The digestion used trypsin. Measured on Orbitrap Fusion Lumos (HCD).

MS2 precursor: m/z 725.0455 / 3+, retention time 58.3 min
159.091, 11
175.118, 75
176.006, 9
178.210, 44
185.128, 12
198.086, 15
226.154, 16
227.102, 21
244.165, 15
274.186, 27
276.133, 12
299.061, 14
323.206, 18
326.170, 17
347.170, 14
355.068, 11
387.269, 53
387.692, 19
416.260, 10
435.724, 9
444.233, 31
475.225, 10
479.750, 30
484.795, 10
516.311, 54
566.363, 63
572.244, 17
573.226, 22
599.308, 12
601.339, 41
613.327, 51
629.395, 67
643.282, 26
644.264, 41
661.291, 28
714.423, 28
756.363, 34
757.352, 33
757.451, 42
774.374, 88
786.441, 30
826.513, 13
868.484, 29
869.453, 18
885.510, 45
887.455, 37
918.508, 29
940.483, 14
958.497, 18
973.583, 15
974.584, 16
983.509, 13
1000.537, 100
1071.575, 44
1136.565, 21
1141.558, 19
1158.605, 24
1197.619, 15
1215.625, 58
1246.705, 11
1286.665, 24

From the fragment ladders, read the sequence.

The precursor m/z of 725.0455 at charge 3+ translates to a neutral mass of 2172.115 Da.

y ions read from the C-terminal end; the starting point is water plus a proton (19.018):
y1 175.118: +156.100 = R
y2 274.186: +99.068 = V
y3 387.269: +113.083 = L/I
y4 516.311: +129.042 = E
y5 629.395: +113.084 = L/I
y6 757.451: +128.056 = Q
y7 885.510: +128.059 = Q
y8 1000.537: +115.027 = D
y9 1071.575: +71.038 = A
y10 1158.605: +87.030 = S
y11 1215.625: +57.020 = G
y12 1286.665: +71.040 = A
The whole peptide (MH+) lies 886.46 above the last y ion, matching a gap (residues unknown)

For the b series, read from the N-terminus and start from a proton (1.007):
b ion 347.170: +346.163 = a gap (residues unknown)
b ion 475.225: +128.055 = Q
b ion 661.291: +186.066 = maybe W, or A + D, or E + G; order not shown
b ion 774.374: +113.083 = L/I
b ion 887.455: +113.081 = L/I
b ion 958.497: +71.042 = A

So far the sequence reads <346.163>Q<186.066>LLAGSADQQLELVR, with masses in place of the unread parts. Read L as L or I.

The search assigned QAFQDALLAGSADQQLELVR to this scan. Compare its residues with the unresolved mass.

346.163 = QAF (calculated 346.164)
186.066 = DA (calculated 186.064)
Calculated mass 2172.117 Da; observed 2172.115 Da.

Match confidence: confident, 99%
Explained peaks: {"y1": 175.118, "y2": 274.186, "y3": 387.269, "y4": 516.311, "y5": 629.395, "y6": 757.451, "y7": 885.510, "y8": 1000.537, "y9": 1071.575, "y10": 1158.605, "y11": 1215.625, "y12": 1286.665, "b3": 347.170, "b4": 475.225, "b6": 661.291, "b7": 774.374, "b8": 887.455, "b9": 958.497, "y7-NH3": 868.484, "y8-NH3": 983.509, "y11-H2O": 1197.619, "y11-H2O^2": 599.308, "b5-H2O": 572.244, "b5-NH3": 573.226, "b6-H2O": 643.282, "b6-NH3": 644.264, "b7-H2O": 756.363, "b7-NH3": 757.352, "b8-H2O": 869.453, "b9-H2O": 940.483, "int. AL": 185.128, "int. FQ": 276.133}